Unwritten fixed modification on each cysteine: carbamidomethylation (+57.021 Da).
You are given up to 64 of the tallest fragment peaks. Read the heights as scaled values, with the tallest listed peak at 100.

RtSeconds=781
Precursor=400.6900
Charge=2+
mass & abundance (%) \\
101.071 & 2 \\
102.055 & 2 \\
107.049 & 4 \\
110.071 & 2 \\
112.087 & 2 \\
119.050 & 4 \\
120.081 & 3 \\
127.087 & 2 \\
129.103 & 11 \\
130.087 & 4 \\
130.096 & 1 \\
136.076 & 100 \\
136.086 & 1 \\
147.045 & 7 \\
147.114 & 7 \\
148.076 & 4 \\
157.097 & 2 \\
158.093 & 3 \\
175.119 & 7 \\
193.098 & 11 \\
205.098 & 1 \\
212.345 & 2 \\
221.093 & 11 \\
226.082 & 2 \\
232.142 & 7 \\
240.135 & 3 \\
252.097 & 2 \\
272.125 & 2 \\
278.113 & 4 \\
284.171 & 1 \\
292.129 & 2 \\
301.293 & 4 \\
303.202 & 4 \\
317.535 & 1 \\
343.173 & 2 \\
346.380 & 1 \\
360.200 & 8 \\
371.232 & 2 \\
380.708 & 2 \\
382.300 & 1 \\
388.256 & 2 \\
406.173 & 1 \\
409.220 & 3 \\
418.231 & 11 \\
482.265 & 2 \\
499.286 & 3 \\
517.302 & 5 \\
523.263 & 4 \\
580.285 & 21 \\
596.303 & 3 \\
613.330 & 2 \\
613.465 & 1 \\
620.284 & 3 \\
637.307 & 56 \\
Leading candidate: YGGYQGR, probability 0.99
PTMs: none; Bond coverage: 6 of 6; Source protein: Hyaluronan and proteoglycan link protein 1 (HAPLN1, P10915); Protein positions: 105-111
Labelled peaks: Imm-Q = 101.07 | Imm-R-NH3 = 112.09 | Imm-Y = 136.08 | y1-NH3+ = 158.09 | y1+ = 175.12 | a2+ = 193.10 | b2+ = 221.09 | y2+ = 232.14 | b3+ = 278.11 | int(YQ) = 292.13 | y3-NH3+ = 343.17 | y3+ = 360.20 | int(GGYQ) = 406.17 | y4+ = 523.26 | y5+ = 580.29 | y6-NH3+ = 620.28 | y6+ = 637.31

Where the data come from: Source species: Homo sapiens. Sample details: material: articular cartilage; clinical group: normal (Collins grade 0-1); treatment: no treatment; time: 21 days culture; medium: low-glucose phenol red-free DMEM. Protease used: trypsin. Instrument: Q Exactive HF-X (fragmentation by HCD).